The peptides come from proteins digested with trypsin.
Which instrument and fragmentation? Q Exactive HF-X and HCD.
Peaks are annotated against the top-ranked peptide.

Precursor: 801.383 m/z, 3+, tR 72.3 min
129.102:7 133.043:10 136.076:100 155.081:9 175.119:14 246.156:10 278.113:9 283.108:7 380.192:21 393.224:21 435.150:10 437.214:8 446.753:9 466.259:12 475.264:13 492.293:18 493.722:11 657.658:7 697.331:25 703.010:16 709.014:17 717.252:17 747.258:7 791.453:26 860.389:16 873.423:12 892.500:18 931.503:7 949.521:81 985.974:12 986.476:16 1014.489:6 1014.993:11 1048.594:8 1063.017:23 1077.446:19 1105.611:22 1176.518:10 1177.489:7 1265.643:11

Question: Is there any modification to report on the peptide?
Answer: Yes, report carbamidomethylation on C12 and a diglycine remnant of ubiquitin on K18.

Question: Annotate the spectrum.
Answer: 175.12 y1, 246.16 y2, 393.22 y3, 492.29 y4, 791.45 y6, 892.50 y7, 446.75 y7++, 949.52 y8, 475.26 y8++, 1048.59 y9, 1105.61 y10, 1265.64 y11, 873.42 y15++, 985.97 y17++, 1014.49 y18++, 1063.02 y19++, 709.01 y19+++, 278.11 b3, 931.50 y8-H2O, 466.26 y8-H2O++, 155.08 int PG, 380.19 int PGPQ, 437.21 int PGPQG, 133.04 immonium C(cam), 136.08 immonium Y, 986.48 y17++ M+1, 1014.99 y18++ M+1

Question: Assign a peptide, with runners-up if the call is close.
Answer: GGYPGPQGPYYC(cam)GVGTGK(gg)VFAR
Reliability: 0.99